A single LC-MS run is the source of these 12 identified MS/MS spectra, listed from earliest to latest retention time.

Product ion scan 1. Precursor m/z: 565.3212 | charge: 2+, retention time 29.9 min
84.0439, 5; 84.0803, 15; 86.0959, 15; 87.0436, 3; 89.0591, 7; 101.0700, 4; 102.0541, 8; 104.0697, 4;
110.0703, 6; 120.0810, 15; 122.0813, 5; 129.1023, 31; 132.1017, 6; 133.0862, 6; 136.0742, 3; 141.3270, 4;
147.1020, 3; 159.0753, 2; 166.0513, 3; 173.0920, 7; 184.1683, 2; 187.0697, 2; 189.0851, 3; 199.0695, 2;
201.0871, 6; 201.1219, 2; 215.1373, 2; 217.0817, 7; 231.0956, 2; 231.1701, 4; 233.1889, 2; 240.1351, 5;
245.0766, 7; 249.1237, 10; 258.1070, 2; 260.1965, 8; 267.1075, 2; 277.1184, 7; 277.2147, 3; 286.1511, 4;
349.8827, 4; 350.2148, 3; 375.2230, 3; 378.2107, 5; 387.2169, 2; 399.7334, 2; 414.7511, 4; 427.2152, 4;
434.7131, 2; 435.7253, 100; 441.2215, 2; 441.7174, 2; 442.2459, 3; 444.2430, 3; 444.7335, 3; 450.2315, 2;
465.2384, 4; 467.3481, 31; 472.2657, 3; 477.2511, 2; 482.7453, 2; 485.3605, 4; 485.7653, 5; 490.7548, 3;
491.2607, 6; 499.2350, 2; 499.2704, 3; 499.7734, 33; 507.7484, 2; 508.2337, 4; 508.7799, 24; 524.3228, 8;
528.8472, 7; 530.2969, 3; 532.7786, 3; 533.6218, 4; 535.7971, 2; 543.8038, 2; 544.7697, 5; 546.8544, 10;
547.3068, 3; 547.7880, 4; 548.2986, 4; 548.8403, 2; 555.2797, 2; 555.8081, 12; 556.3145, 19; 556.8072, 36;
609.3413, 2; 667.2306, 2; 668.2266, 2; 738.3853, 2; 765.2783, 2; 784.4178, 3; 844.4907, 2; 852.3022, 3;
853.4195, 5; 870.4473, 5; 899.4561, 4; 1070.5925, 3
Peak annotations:
84.0439,imm. E-H2O
84.0803,imm. K-NH3
86.0959,imm. L/I
102.0541,imm. E
132.1017,y1
260.1965,y2
286.1511,b2
375.2230,y3
378.2107,b6++
427.2152,b7-NH3++
435.7253,b7++
442.2459,b3
491.2607,b8-NH3++
499.7734,b8++
556.3145,p-H2O++
556.8072,p-NH3++
609.3413,b5-NH3
738.3853,b6-NH3
844.4907,y7
853.4195,b7-NH3
870.4473,b7
Call: RERLAEDKL - high
Error: +2.4 ppm

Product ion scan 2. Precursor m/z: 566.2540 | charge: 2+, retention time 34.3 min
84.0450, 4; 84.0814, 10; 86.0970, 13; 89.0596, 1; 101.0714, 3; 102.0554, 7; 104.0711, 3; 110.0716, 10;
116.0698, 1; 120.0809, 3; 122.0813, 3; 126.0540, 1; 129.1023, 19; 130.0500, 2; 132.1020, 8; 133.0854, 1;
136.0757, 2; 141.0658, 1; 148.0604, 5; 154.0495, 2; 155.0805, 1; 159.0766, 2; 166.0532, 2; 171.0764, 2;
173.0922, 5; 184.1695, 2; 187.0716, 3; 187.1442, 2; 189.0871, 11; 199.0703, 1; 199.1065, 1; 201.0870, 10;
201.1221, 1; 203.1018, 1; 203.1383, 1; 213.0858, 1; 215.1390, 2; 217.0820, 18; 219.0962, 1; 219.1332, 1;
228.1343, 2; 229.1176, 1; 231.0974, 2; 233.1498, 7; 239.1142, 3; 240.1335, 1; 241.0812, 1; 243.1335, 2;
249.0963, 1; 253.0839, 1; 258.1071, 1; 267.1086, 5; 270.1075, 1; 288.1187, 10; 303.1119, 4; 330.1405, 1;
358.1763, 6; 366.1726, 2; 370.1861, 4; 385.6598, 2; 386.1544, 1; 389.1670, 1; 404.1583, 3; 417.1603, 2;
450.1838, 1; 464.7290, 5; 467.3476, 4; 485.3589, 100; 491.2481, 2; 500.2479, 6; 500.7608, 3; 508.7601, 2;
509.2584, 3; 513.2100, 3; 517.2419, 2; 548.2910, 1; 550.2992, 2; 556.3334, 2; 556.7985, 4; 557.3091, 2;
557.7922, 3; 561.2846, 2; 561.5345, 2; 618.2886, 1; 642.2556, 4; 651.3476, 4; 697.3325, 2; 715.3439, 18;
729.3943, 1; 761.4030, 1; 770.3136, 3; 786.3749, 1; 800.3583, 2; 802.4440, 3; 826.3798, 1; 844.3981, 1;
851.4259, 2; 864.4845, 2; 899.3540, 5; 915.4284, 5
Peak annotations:
84.0450,imm. E-H2O
86.0970,imm. L/I
102.0554,imm. E
110.0716,imm. H
166.0532,y1
189.0871,a2
199.0703,b2-H2O
217.0820,b2
239.1142,y2-CH4SO
270.1075,b3-H2O
288.1187,b3
303.1119,y2
358.1763,y6++
386.1544,y3-H2O
389.1670,a4
404.1583,y3
417.1603,b4
517.2419,y4
550.2992,int. PTLTH
618.2886,y5
651.3476,y6-CH4SO
697.3325,y6-H2O
715.3439,y6
826.3798,y7-H2O
844.3981,y7
851.4259,y8-CH4SO
915.4284,y8
Call: SEAEPTLTHM[Oxidation] - very high
Error: +1.8 ppm

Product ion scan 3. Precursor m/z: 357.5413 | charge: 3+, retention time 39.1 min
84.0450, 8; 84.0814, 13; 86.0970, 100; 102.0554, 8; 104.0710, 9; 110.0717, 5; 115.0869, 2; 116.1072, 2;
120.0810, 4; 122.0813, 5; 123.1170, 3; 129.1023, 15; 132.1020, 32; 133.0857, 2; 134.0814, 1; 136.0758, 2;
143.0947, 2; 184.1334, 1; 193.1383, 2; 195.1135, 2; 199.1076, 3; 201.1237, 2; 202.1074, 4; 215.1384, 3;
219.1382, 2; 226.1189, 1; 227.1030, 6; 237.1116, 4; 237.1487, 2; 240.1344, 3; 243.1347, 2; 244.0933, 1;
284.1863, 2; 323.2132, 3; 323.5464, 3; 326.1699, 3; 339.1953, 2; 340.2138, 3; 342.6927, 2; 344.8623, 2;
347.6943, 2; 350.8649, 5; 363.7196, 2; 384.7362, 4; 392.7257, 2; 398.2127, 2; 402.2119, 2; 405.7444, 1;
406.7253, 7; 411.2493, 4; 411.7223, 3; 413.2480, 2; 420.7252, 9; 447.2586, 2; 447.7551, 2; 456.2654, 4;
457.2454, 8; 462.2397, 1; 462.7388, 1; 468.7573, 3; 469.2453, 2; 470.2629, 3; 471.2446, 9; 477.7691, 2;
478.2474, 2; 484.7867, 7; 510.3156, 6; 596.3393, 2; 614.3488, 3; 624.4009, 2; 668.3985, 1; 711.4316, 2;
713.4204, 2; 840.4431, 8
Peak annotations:
84.0450,imm. E-H2O
84.0814,imm. K-NH3
86.0970,imm. L/I
102.0554,imm. E
132.1020,y1
199.1076,int. EP-CO
227.1030,int. EP
240.1344,b2-H2O
326.1699,int. VEP
347.6943,b6-NH3++
411.7223,b7-H2O++
420.7252,b7++
470.2629,b8++
596.3393,b5-H2O
614.3488,b5
840.4431,b7
Call: KEKVEPEVL - high
Error: +0.1 ppm

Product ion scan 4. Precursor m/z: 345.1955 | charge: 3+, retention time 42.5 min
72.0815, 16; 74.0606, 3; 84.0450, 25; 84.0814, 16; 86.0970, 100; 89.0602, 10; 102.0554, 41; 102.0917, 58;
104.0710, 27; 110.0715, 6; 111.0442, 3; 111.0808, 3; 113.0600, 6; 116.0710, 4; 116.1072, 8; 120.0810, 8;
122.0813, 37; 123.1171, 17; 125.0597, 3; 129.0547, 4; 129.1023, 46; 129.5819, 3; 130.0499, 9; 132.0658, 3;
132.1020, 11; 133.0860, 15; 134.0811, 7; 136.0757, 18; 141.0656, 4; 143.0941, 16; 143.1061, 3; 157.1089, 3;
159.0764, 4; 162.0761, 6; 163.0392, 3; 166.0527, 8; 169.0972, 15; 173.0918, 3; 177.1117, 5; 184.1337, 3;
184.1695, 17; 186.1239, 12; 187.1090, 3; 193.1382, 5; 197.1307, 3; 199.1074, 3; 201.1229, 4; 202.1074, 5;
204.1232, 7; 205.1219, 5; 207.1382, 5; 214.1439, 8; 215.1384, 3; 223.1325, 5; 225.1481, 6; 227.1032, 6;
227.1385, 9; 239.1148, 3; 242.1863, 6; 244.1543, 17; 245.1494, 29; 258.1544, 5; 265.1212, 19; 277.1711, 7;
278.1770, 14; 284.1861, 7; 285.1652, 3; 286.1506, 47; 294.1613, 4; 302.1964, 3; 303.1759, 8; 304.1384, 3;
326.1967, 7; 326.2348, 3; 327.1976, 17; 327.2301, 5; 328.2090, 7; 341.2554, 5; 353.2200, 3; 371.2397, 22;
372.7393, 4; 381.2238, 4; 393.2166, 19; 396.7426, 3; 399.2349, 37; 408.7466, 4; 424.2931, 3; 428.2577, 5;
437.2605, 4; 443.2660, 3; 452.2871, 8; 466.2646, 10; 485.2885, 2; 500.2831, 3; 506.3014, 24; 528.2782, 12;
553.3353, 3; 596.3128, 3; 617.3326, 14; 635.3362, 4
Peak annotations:
72.0815,imm. V
84.0450,imm. E-H2O
84.0814,imm. K-NH3
86.0970,imm. L/I
102.0554,imm. E
166.0527,y1
201.1229,y2-CH4SO
258.1544,a2
265.1212,y2
286.1506,b2
341.2554,int. LKV
371.2397,a3
381.2238,b3-H2O
393.2166,y3
399.2349,b3
500.2831,a4
506.3014,y4
528.2782,b4
617.3326,y5-H2O
635.3362,y5
Call: REIELKVM[Oxidation] - very high
Error: +0.9 ppm

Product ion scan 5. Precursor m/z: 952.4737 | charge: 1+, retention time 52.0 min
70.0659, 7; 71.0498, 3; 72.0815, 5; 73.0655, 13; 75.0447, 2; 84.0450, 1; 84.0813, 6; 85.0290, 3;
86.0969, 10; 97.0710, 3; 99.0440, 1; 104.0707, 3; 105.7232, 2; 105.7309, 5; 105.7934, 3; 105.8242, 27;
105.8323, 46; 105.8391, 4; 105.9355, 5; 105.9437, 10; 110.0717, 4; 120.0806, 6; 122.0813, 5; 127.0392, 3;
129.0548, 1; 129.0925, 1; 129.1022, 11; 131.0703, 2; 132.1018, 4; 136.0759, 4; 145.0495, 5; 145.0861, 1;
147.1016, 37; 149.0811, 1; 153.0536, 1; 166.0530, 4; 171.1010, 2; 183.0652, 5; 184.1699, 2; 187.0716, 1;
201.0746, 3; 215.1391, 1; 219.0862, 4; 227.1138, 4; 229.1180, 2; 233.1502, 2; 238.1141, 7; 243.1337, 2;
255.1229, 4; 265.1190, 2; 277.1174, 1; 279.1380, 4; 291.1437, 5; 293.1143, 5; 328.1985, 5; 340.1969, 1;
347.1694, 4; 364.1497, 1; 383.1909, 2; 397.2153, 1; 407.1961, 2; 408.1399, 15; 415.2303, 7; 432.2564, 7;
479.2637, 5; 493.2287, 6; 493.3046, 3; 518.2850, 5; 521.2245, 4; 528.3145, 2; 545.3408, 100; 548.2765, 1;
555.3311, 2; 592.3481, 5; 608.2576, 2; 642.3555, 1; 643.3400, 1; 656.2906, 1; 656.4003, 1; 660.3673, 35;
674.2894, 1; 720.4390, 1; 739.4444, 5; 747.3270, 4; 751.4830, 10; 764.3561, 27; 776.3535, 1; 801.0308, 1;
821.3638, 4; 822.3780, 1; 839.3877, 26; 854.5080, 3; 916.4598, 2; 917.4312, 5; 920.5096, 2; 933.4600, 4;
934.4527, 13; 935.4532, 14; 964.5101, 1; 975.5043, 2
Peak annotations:
84.0450,imm. E-H2O
86.0969,imm. L/I
132.1018,y1
136.0759,imm. Y
265.1190,a2
293.1143,b2
408.1399,b3
415.2303,y4-NH3
432.2564,y4
493.2287,a4
521.2245,b4
528.3145,y5-NH3
545.3408,y5
608.2576,b5
642.3555,y6-H2O
643.3400,y6-NH3
660.3673,y6
747.3270,b6-NH3
764.3561,b6
935.4532,p-NH3
Call: YEDISRGL - very high
Error: +0.3 ppm

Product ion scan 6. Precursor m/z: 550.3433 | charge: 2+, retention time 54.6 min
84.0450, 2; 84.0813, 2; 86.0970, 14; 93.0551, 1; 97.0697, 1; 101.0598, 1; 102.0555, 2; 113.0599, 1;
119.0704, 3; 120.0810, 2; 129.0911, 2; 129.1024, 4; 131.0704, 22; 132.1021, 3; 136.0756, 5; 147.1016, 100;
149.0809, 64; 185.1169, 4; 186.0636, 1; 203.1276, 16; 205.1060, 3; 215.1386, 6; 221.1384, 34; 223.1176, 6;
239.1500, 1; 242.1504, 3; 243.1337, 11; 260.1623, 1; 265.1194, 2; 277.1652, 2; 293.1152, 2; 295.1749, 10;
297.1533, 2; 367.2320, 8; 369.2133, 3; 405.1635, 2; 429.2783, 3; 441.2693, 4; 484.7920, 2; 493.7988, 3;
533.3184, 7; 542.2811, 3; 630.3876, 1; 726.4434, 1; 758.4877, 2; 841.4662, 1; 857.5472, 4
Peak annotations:
84.0450,imm. E-H2O
84.0813,imm. K-NH3
86.0970,imm. L/I
102.0555,imm. E
132.1021,y1
215.1386,a2
243.1337,b2
429.2783,y7++
484.7920,b8++
493.7988,y8++
630.3876,y5
758.4877,y6
857.5472,y7
Call: LEVKKLQEL - high
Error: +6.5 ppm

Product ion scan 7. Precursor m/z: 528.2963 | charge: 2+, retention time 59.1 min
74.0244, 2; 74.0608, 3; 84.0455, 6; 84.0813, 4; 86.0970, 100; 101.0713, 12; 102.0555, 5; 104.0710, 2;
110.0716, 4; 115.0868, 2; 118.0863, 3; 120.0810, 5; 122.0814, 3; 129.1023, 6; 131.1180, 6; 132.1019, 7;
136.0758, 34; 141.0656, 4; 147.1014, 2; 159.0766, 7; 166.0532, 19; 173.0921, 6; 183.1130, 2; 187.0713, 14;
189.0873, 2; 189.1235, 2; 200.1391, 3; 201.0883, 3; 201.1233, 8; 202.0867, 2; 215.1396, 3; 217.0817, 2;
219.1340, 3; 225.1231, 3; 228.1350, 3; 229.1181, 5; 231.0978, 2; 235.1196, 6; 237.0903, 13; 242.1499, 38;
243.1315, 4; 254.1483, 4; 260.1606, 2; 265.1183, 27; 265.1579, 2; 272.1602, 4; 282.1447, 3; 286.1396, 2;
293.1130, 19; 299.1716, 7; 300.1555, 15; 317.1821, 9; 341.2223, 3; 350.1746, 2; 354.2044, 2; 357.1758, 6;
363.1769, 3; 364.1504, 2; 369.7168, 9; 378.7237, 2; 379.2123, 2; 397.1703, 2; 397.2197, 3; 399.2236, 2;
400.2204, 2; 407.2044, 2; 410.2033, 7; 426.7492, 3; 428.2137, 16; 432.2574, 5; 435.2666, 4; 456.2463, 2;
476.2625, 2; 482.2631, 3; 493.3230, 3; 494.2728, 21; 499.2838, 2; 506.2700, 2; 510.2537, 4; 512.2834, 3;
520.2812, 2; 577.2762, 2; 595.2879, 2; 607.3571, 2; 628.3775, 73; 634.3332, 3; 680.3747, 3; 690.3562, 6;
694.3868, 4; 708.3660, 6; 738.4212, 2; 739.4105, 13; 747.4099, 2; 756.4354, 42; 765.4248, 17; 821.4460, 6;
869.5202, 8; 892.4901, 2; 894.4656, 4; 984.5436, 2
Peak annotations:
84.0455,imm. Q-NH3
86.0970,imm. L/I
101.0713,imm. Q
132.1019,y1
159.0766,a2
187.0713,b2
189.1235,y2
200.1391,int. QV-CO
201.1233,int. DL-CO
228.1350,int. QV
229.1181,int. DL
242.1499,int. LQ
265.1579,y5++
272.1602,a3
282.1447,b3-H2O
300.1555,b3
357.1758,int. DLQ
369.7168,y7-H2O++
378.7237,y7++
400.2204,a4
410.2033,b4-H2O
426.7492,y8-NH3++
428.2137,b4
432.2574,y4
435.2666,y8++
456.2463,int. DLQV
510.2537,b5-NH3
512.2834,y5-NH3
628.3775,y6
738.4212,y7-H2O
739.4105,y7-NH3
756.4354,y7
869.5202,y8
984.5436,y9
Call: ADLQVPRSGL - very high
Error: +0.9 ppm
Likely co-fragmented peptide: YEASLPHQI (2+, m/z 529.27): y2 260.1606, b2 293.1130, b3 364.1504, y3 397.2197, y4 494.2728, y5 607.3571, y6 694.3868, y7 765.4248, y8 894.4656

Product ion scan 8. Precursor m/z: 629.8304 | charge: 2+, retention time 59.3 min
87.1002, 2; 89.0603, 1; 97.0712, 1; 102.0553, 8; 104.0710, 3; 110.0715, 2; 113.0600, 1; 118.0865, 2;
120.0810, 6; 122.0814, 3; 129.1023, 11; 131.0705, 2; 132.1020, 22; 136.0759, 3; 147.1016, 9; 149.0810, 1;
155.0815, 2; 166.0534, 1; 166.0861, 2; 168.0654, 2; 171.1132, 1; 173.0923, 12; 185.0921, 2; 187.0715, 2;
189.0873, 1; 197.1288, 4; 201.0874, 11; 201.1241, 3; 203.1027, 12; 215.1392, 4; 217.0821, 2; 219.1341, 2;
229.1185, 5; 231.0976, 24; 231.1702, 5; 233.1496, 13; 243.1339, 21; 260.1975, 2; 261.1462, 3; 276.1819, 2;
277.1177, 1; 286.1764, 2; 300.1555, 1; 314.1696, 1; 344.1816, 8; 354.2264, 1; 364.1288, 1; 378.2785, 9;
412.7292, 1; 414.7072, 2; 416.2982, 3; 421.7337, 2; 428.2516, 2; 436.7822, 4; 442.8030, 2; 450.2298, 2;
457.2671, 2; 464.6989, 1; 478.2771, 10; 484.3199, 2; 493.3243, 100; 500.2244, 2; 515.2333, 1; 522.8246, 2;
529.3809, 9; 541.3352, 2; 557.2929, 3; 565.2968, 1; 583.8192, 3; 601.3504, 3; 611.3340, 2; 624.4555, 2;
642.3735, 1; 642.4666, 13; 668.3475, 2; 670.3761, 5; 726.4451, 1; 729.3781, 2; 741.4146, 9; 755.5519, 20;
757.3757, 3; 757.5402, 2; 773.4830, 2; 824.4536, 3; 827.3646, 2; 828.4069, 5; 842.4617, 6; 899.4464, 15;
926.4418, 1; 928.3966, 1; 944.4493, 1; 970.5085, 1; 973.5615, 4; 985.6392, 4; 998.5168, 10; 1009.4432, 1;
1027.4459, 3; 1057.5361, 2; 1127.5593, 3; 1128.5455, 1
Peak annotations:
102.0553,imm. E
132.1020,y1
243.1339,y2-H2O
261.1462,y2
414.7072,b7++
450.2298,b8++
729.3781,a6
757.3757,b6
828.4069,b7
899.4464,b8
998.5168,b9
1127.5593,b10
Call: KEIEQEAAVEL - very high
Error: +0.8 ppm

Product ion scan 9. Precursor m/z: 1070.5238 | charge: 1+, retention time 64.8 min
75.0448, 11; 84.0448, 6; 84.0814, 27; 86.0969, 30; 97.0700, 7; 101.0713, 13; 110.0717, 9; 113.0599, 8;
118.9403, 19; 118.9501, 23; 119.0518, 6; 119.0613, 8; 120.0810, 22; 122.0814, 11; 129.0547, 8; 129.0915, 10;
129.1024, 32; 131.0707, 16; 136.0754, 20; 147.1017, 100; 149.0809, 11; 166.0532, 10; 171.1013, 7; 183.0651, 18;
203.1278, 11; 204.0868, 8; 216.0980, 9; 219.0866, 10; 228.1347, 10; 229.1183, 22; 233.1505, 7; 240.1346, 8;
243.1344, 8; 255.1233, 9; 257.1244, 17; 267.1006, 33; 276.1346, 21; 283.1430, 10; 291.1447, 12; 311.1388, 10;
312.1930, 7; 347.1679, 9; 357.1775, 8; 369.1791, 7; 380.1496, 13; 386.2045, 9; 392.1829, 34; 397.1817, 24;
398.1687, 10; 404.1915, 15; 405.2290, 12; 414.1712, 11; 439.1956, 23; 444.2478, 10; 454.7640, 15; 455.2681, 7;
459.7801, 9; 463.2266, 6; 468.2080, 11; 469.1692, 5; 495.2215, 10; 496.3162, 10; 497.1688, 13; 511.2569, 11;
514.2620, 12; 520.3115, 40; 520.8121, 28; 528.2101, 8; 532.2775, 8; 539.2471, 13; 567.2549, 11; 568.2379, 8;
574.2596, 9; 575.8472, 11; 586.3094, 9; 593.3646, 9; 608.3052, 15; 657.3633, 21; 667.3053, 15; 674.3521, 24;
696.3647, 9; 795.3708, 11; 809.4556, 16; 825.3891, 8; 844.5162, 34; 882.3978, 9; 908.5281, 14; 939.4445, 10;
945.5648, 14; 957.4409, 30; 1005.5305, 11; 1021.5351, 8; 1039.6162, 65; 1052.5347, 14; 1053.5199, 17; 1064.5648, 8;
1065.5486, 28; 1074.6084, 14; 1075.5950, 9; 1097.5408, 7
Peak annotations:
84.0448,imm. E-H2O
101.0713,imm. Q
120.0810,imm. F
136.0754,imm. Y
229.1183,b2
386.2045,y4-H2O
392.1829,b3
511.2569,a4
514.2620,y5-H2O
532.2775,y5
539.2471,b4
667.3053,b5
795.3708,b6
825.3891,y7-NH3
882.3978,b7
Call: VEYFQQSAV - high
Error: +7.9 ppm

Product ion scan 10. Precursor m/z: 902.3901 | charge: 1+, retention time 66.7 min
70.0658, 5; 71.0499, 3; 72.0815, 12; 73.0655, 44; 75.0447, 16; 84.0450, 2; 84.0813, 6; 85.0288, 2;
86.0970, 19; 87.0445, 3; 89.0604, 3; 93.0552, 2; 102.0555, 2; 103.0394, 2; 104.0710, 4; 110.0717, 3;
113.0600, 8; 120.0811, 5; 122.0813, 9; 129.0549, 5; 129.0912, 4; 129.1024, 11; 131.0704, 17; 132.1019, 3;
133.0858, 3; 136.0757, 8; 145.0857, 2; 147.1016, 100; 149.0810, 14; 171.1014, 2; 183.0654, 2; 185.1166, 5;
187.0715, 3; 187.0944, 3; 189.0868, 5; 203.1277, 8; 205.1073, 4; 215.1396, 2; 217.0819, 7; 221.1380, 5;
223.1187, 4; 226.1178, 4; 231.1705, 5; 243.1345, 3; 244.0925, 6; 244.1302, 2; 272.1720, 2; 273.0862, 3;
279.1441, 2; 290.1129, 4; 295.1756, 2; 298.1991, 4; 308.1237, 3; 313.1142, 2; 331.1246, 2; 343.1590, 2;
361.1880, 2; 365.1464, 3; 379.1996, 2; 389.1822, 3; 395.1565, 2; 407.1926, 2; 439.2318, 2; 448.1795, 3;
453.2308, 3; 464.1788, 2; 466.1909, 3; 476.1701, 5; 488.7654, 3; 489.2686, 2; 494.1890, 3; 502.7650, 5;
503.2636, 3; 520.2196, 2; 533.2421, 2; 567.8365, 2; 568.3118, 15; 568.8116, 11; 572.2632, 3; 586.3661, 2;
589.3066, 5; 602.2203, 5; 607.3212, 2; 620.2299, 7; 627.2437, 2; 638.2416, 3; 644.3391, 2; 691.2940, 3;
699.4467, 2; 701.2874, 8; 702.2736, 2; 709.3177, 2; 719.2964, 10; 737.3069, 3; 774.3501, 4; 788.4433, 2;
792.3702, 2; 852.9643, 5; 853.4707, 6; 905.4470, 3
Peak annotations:
72.0815,imm. V
84.0450,imm. E-H2O
102.0555,imm. E
120.0811,imm. F
136.0757,imm. Y
187.0715,b2
244.0925,b3
313.1142,b4-H2O
331.1246,b4
466.1909,a5
494.1890,b5
620.2299,b7-H2O
638.2416,b7
709.3177,a8
719.2964,b8-H2O
737.3069,b8
Call: GEGSYGSVF - high
Error: +1.2 ppm

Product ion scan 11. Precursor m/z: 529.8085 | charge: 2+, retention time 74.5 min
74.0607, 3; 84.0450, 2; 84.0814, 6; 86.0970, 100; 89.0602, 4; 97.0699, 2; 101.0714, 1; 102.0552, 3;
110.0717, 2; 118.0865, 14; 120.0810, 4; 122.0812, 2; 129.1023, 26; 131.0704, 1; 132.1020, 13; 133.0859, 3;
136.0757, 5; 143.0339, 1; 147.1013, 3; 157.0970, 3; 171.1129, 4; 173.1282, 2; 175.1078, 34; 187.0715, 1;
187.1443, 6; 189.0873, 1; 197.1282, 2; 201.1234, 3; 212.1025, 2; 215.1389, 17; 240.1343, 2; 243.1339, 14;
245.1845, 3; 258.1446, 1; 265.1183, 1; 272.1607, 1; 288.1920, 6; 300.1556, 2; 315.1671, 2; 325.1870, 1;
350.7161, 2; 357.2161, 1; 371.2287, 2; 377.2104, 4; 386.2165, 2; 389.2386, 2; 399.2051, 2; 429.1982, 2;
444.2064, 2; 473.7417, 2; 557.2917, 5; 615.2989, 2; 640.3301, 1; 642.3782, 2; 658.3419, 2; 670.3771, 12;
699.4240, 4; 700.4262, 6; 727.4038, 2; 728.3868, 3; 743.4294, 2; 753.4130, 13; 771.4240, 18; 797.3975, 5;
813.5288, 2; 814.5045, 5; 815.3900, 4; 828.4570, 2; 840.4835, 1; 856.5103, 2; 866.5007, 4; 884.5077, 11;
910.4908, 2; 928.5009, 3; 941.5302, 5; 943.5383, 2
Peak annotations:
74.0607,imm. T
84.0450,imm. E-H2O
84.0814,imm. K-NH3
86.0970,imm. L/I
102.0552,imm. E
118.0865,y1
157.0970,y2-H2O
171.1129,int. IG
175.1078,y2
187.0715,int. EG
187.1443,int. IT-CO
197.1282,int. IT-H2O
215.1389,int. IT
240.1343,b2-H2O
243.1339,int. EL
258.1446,b2
272.1607,int. TIG
288.1920,y3
300.1556,int. GEL
315.1671,b3
371.2287,y4-H2O
377.2104,b7-H2O++
386.2165,b7++
389.2386,y4
429.1982,int. EGEL
444.2064,b4
557.2917,b5
642.3782,a6
670.3771,b6
743.4294,a7
753.4130,b7-H2O
771.4240,b7
856.5103,a8
866.5007,b8-H2O
884.5077,b8
941.5302,b9
Call: KEGELITIGV - very high
Error: +0.5 ppm

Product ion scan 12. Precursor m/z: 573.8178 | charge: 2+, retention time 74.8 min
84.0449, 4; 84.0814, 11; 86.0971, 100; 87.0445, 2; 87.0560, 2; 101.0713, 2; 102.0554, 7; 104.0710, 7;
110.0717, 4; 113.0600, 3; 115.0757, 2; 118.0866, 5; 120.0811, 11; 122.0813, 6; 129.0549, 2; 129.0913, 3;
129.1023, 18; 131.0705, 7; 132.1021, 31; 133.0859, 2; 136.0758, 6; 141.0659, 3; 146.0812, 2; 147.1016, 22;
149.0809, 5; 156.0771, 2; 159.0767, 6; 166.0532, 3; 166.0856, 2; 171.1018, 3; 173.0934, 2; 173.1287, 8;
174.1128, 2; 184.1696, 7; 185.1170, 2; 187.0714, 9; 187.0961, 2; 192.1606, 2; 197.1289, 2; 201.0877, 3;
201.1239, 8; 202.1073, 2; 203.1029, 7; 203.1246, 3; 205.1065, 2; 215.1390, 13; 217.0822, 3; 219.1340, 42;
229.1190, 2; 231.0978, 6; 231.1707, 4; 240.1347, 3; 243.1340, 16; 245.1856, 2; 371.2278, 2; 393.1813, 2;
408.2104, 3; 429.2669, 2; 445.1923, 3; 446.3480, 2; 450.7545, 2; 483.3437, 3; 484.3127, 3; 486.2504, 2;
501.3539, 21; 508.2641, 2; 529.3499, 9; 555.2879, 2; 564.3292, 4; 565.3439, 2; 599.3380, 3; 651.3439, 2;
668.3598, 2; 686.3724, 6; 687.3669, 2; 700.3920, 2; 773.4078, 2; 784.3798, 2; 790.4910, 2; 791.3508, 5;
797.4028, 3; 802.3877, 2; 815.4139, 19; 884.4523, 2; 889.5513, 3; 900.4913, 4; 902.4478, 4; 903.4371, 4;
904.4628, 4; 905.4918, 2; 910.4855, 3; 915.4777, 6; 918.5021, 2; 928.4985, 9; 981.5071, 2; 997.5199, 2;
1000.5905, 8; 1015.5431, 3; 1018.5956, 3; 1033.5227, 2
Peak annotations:
84.0449,imm. E-H2O
84.0814,imm. K-NH3
86.0971,imm. L/I
102.0554,imm. E
132.1021,y1
201.1239,y2-H2O
215.1390,a2
217.0822,int. DT
219.1340,y2
229.1190,int. LD
243.1340,b2
371.2278,b3
408.2104,b7++
445.1923,int. LDTD
484.3127,b4
508.2641,b9++
599.3380,b5
700.3920,b6
797.4028,b7-H2O
815.4139,b7
910.4855,b8-H2O
928.4985,b8
997.5199,b9-H2O
Call: LEKLDTDISL - very high
Error: +2.7 ppm

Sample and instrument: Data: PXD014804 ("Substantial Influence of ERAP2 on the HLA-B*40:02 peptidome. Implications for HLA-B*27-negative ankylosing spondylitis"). Species of origin: Homo sapiens. The sample: strain: HMy2.C1R transfected with HLA-B*40:02; material: B lymphoblastoid cells; extract: HLA class I-bound peptides (W6/32 immunoaffinity, acid elution). These are peptides measured without any protease digest. MS instrument: Q Exactive | fragmentation: HCD.